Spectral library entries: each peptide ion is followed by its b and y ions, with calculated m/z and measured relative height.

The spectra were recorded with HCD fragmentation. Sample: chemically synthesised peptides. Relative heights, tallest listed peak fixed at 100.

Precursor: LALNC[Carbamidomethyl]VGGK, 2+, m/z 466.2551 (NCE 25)
147.113 1 y1
185.128 64 b2
204.134 3 y2
261.156 13 y3
298.213 6 b3
360.224 6 y4
374.195 32 y7 2+
409.713 6 y8 2+
412.255 2 b4
520.255 14 y5
634.298 52 y6
747.382 100 y7
818.419 42 y8

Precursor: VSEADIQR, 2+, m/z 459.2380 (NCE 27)
175.119 9 y1
187.108 35 b2
303.178 14 y2
316.150 4 b3
366.188 2 y6 2+
387.187 3 b4
409.704 7 y7 2+
416.262 19 y3
502.214 2 b5
531.289 29 y4
602.326 64 y5
731.368 84 y6
818.400 100 y7

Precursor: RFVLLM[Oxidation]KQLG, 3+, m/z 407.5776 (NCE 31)
189.123 12 y2
304.177 17 b2
317.182 6 y3
353.202 6 y6 2+
403.245 91 b3
445.277 16 y4
516.329 100 b4
516.805 13 b8 2+
592.312 18 y5
629.413 21 b5
705.396 6 y6
776.449 9 b6
904.544 14 b7

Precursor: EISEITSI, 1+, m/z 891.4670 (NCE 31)
219.134 14 y2
243.134 50 b2
320.182 13 y3
330.166 71 b3
433.266 2 y4
459.209 100 b4
572.293 15 b5
673.340 8 b6

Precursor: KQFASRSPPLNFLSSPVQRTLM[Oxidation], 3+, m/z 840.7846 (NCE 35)
166.053 79 y1
257.161 21 b2
279.137 7 y2
380.185 5 y3
403.219 2 b7 2+
404.229 12 b3
430.737 28 y7 2+
451.746 21 b8 2+
474.253 7 y8 2+
475.266 7 b4
500.272 21 b9 2+
536.286 16 y4
556.814 23 b10 2+
613.836 100 b11 2+
664.345 33 y5
687.370 56 b12 2+
718.399 12 b6
743.912 9 b13 2+
763.413 19 y6
787.428 9 b14 2+
805.432 16 b7
809.935 7 y14 2+
860.466 91 y7
902.484 5 b8
947.498 47 y8
1034.530 91 y9
1059.062 9 y19 2+
1112.621 12 b10
1132.596 9 y20 2+
1147.614 21 y10
1226.664 19 b11
1294.682 7 y11

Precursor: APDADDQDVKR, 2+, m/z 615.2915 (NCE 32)
169.097 13 b2
175.119 18 y1
284.124 22 b3
303.214 7 y2
402.282 8 y3
470.188 6 b5
473.733 15 y8 2+
517.309 5 y4
531.247 14 y9 2+
579.773 100 y10 2+
645.368 19 y5
760.395 12 y6
828.301 6 b8
875.422 27 y7
946.459 23 y8
1061.486 50 y9
1158.539 5 y10